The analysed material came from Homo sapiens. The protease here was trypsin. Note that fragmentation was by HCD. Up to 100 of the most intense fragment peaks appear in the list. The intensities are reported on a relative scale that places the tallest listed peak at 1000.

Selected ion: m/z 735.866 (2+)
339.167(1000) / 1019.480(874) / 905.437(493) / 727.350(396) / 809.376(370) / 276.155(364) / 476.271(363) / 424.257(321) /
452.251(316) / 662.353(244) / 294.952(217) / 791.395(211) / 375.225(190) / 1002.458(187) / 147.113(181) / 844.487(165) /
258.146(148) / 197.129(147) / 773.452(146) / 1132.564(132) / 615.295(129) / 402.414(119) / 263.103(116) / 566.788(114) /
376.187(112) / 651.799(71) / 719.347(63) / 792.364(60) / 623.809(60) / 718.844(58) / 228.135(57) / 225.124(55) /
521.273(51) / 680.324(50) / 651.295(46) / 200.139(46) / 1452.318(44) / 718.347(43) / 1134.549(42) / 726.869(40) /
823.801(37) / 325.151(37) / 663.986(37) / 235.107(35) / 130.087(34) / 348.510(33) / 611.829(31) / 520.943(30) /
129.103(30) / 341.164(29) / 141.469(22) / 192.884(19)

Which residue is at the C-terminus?
Lysine, K.

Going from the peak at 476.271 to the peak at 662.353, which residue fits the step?
The separation is 186.082, consistent with tryptophan (W) at residue mass 186.079.

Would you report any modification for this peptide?
Yes (cyclisation to pyroglutamate on the N-terminus).

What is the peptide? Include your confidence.
[Gln->pyro-Glu]-QINLNNEWTVEK, probability 0.99

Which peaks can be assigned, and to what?
129.103 is y1-H2O+ | 130.087 is y1-NH3+ | 147.113 is y1+ | 197.129 is a2+ | 200.139 is int. IN-CO | 225.124 is b2+ | 228.135 is int. IN | 258.146 is y2-H2O+ | 276.155 is y2+ | 339.167 is b3+ | 375.225 is y3+ | 424.257 is a4+ | 452.251 is b4+ | 476.271 is y4+ | 566.788 is y9++ | 615.295 is y10-NH3++ | 623.809 is y10++ | 662.353 is y5+ | 727.350 is precursor-NH3++ | 791.395 is y6+ | 809.376 is b7+ | 905.437 is y7+ | 1002.458 is y8-NH3+ | 1019.480 is y8+ | 1132.564 is y9+